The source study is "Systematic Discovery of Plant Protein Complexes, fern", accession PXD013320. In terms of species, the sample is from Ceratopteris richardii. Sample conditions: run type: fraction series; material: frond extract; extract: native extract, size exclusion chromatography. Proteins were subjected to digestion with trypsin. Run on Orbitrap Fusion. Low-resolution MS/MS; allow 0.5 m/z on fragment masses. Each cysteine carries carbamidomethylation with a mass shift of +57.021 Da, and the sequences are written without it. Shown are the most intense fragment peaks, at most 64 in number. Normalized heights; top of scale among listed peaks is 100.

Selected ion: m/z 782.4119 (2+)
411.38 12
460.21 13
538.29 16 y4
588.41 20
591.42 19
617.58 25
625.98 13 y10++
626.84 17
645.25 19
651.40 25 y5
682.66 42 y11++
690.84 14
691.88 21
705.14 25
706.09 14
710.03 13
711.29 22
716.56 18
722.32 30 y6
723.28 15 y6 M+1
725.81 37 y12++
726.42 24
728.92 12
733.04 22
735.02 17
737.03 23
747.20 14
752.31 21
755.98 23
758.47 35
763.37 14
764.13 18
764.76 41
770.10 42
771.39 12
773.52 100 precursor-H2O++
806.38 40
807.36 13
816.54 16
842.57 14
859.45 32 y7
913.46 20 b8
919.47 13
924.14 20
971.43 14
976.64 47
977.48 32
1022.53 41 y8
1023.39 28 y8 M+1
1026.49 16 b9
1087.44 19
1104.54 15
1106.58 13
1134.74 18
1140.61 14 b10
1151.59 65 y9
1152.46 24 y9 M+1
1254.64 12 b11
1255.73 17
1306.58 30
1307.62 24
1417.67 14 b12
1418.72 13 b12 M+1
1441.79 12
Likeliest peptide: ISLVEYHALNNYK, secure
Modified residues: none; Chemical formula: C72H110N18O21; Intensity explained: 37%; Bond coverage: 12 of 12; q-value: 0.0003; Protein match: FAS1 domain-containing protein (KP509_28G027400, A0A8T2RCG1); Order not fixed by the main ion series: none